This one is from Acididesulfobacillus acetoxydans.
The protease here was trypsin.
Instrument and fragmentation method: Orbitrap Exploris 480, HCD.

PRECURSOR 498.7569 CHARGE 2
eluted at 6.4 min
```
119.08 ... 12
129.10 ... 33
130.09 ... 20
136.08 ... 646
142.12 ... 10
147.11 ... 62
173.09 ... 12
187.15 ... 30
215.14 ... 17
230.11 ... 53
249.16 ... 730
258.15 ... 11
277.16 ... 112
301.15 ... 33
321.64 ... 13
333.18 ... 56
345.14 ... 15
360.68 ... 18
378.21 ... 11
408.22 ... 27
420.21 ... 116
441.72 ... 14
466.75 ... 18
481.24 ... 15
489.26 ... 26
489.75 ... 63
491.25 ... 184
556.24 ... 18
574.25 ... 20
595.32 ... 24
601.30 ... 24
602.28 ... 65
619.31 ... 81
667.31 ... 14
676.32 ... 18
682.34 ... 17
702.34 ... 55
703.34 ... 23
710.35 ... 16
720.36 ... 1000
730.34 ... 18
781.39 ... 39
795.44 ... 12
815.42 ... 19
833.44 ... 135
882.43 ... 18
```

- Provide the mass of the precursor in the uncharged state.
  Applying (m/z − 1.00728) × 2 yields 995.499 Da.

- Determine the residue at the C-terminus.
  Lysine [K].

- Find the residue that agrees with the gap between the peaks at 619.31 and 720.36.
  The two peaks differ by 101.05; this matches threonine (T), residue mass 101.05.

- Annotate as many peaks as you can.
  y1 +K 147.11
y3 +GE 333.18
y4 +S 420.21
y5 +A 491.25
y6 +Q 619.31
y7 +T 720.36
y7(2+) 360.68
y8 +I 833.44
b2 +YI 277.16
b3 +T 378.21
y1-H2O 129.10
y1-NH3 130.09
y2-H2O 258.15
y6-H2O 601.30
y6-NH3 602.28
y6-H2O(2+) 301.15
y7-H2O 702.34
y8-H2O(2+) 408.22
a2 249.16
prec-H2O(2+) 489.75
int IT-CO 187.15
int IT 215.14
int TQ 230.11
int ASGE 345.14
immonium Y 136.08

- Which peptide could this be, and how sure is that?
  YITQASGEK
How sure: 0.99
Other contenders: nothing close

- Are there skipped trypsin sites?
  No, none.

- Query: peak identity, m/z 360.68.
  The peak at m/z 360.68 is the ion y7(2+), which here means the last 7 residues (TQASGEK), charge 2+.

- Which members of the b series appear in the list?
  b2 and b3.

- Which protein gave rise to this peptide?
  Uncharacterized protein (DEACI_1604, A0A8S0WXG5), residues 25 to 33.